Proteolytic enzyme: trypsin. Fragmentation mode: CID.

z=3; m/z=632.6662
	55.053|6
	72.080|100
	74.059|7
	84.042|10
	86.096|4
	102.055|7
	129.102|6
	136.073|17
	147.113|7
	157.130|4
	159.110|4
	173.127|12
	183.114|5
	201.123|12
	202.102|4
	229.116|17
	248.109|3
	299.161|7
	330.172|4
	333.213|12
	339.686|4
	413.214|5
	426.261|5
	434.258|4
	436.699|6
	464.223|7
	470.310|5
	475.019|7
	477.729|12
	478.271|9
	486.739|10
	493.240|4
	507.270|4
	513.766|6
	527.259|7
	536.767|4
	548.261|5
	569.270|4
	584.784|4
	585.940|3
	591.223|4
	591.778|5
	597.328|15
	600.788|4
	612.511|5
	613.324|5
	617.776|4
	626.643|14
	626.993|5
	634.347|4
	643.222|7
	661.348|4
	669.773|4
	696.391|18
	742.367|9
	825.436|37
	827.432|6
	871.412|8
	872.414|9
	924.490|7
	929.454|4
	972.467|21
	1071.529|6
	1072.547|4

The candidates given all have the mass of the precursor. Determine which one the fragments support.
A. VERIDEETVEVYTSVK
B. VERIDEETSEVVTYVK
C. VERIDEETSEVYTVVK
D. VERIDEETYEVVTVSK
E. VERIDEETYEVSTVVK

Which one? A, VERIDEETVEVYTSVK. Matched b and y ion counts: 18 for A, 9 for B, 10 for C, 11 for D and 10 for E.

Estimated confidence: 90%
Annotated peaks: imm. V at 72.080 | y7 at 825.436 | b8 at 972.467 | y6 at 696.391 | imm. Y at 136.073 | b2 at 229.116 | y5 at 597.328 | precursor-H2O+++ at 626.643 | b8-H2O++ at 477.729 | y3 at 333.213 | a2 at 201.123 | b8++ at 486.739 | b6 at 742.367 | b7 iso1 at 872.414 | b7 at 871.412 | b9-H2O++ at 527.259 | y1 at 147.113 | imm. E at 102.055 | y8 at 924.490 | y1++ at 74.059 | y5++ at 299.161 | y1-H2O at 129.102 | b9 at 1071.529 | precursor-NH3+++ at 626.993 | y7++ at 413.214 | b5 at 613.324 | b10-H2O++ at 591.778 | y4 at 434.258 | b10++ at 600.788 | imm. L/I at 86.096